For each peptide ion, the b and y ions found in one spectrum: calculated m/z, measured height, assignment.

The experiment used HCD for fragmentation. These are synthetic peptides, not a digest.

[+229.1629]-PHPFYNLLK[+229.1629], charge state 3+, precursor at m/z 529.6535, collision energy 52
(232.645; 12) (b2++)
(281.171; 5) (b3++)
(327.223; 4) (b1)
(354.705; 3) (b4++)
(376.276; 34) (y1)
(464.282; 100) (b2)
(489.360; 20) (y2)
(561.335; 1) (b3)
(602.444; 3) (y3)
(708.403; 2) (b4)
(716.487; 2) (y4)

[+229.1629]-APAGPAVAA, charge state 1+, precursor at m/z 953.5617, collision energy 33
(260.160; 3) (y3)
(301.207; 100) (b1)
(398.260; 13) (b2)
(428.250; 14) (y5)
(469.297; 51) (b3)
(485.272; 10) (y6)
(526.319; 56) (b4)
(556.309; 2) (y7)
(623.371; 4) (b5)
(653.362; 89) (y8)
(694.409; 49) (b6)
(793.477; 57) (b7)
(864.514; 28) (b8)

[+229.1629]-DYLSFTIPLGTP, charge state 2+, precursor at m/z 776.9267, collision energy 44
(116.071; 59) (y1)
(217.118; 11) (y2)
(345.197; 70) (b1)
(508.260; 80) (b2)
(621.345; 78) (b3)
(708.377; 100) (b4)
(855.445; 43) (b5)
(956.493; 35) (b6)
(1069.577; 4) (b7)

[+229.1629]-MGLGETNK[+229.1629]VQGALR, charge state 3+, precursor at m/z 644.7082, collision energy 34
(175.119; 7) (y1)
(361.211; 2) (b1)
(416.262; 1) (y4)
(418.232; 1) (b2)
(531.316; 1) (b3)
(544.320; 2) (y5)
(608.372; 3) (y9++)
(645.368; 100) (b8++)
(694.902; 3) (b9++)
(701.404; 1) (y11++)
(717.380; 2) (b5)
(758.932; 2) (b10++)
(786.457; 5) (y13++)
(787.442; 3) (b11++)
(822.961; 4) (b12++)
(879.503; 3) (b13++)

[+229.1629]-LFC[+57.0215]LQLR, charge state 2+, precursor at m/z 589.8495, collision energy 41
(175.119; 95) (y1)
(288.203; 14) (y2)
(343.254; 48) (b1)
(416.262; 6) (y3)
(490.323; 55) (b2)
(529.346; 11) (y4)
(650.353; 100) (b3)
(689.376; 18) (y5)
(763.437; 46) (b4)
(836.445; 43) (y6)
(891.496; 33) (b5)

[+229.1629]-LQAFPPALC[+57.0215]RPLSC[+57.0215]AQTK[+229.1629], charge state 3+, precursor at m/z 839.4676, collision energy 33
(343.254; 36) (b1)
(376.276; 13) (y1)
(471.313; 26) (b2)
(477.323; 9) (y2)
(542.350; 34) (b3)
(567.313; 7) (y8++)
(605.382; 5) (y3)
(645.364; 3) (y9++)
(676.419; 5) (y4)
(689.418; 62) (b4)
(692.392; 21) (b10++)
(725.379; 2) (y10++)
(786.471; 2) (b5)
(817.439; 5) (y12++)
(865.966; 11) (y13++)
(914.492; 100) (y14++)
(923.482; 7) (y6)
(954.561; 6) (b7)
(956.510; 2) (b15++)
(988.026; 21) (y15++)
(1020.540; 3) (b16++)
(1023.545; 19) (y16++)
(1067.645; 4) (b8)
(1087.574; 32) (y17++)
(1133.619; 16) (y8)

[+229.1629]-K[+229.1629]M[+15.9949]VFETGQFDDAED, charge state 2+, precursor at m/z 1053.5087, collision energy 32
(134.045; 1) (y1)
(263.087; 4) (y2)
(334.124; 3) (y3)
(587.428; 26) (b1)
(634.360; 16) (b7++)
(698.389; 58) (b8++)
(711.247; 5) (y6)
(734.464; 7) (b2)
(771.923; 21) (b9++)
(829.437; 42) (b10++)
(833.532; 8) (b3)
(839.305; 3) (y7)
(886.950; 100) (b11++)
(896.327; 1) (y8)
(922.469; 30) (b12++)
(980.600; 7) (b4)
(986.990; 23) (b13++)
(1109.643; 11) (b5)
(1210.691; 7) (b6)
(1267.712; 4) (b7)
(1395.771; 7) (b8)

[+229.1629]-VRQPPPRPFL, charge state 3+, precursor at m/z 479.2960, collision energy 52
(132.102; 9) (y1)
(243.174; 88) (b2++)
(279.170; 25) (y2)
(307.203; 100) (b3++)
(329.239; 72) (b1)
(355.729; 72) (b4++)
(376.223; 26) (y3)
(404.256; 40) (b5++)
(452.782; 10) (b6++)
(485.340; 58) (b2)
(532.324; 5) (y4)
(554.325; 2) (y9++)
(579.359; 4) (b8++)
(629.377; 21) (y5)
(726.430; 16) (y6)
(823.482; 10) (y7)
(904.557; 2) (b6)

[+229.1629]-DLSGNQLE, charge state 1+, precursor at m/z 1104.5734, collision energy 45
(148.060; 1) (y1)
(345.197; 100) (b1)
(458.281; 15) (b2)
(545.313; 11) (b3)
(602.335; 7) (b4)
(716.378; 7) (b5)